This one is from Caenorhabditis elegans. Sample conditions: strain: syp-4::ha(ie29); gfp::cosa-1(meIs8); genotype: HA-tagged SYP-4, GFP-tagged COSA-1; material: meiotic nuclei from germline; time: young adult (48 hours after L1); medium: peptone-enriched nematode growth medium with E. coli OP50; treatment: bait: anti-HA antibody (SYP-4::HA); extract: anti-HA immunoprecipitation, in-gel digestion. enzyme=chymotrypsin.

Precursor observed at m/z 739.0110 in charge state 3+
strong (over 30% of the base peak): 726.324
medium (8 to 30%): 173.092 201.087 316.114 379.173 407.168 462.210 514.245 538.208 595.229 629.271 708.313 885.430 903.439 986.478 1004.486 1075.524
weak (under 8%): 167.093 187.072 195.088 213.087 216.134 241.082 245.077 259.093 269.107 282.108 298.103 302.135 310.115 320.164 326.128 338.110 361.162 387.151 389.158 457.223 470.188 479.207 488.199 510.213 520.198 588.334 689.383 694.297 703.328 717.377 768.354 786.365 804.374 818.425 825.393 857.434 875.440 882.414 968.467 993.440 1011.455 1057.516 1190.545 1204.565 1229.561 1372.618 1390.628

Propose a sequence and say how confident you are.
AEDATSKTVTAEEGVPDGHMGL
Probability correct: 0.99
Alternative assignments: none

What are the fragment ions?
internal GH-CO	167.093
a(2)	173.092
internal DA	187.072
internal GH	195.088
b(2)	201.087
internal PD	213.087
internal SK	216.134
internal EE-H2O	241.082
internal ED	245.077
internal EE	259.093
internal HM	269.107
b(3)-H2O	298.103
internal TAE	302.135
internal DGH	310.115
b(3)	316.114
y(3)	320.164
internal GHM	326.128
b(4)	387.151
internal PDGH	407.168
y(4)	457.223
b(5)-H2O	470.188
b(5)	488.199
y(5)	514.245
internal PDGHM	538.208
internal PDGHMG	595.229
y(6)	629.271
b(7)	703.328
y(7)-H2O	708.313
y(7)	726.324
b(8)-H2O	786.365
b(8)	804.374
y(8)	825.393
y(9)	882.414
b(9)-H2O	885.430
b(9)	903.439
b(10)-H2O	986.478
y(10)-H2O	993.440
b(10)	1004.486
y(10)	1011.455
b(11)-H2O	1057.516
b(11)	1075.524
b(12)	1204.565
b(14)-H2O	1372.618
b(14)	1390.628

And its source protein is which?
Probable phosphoglycerate kinase (pgk-1, P91427), residues 292 to 313.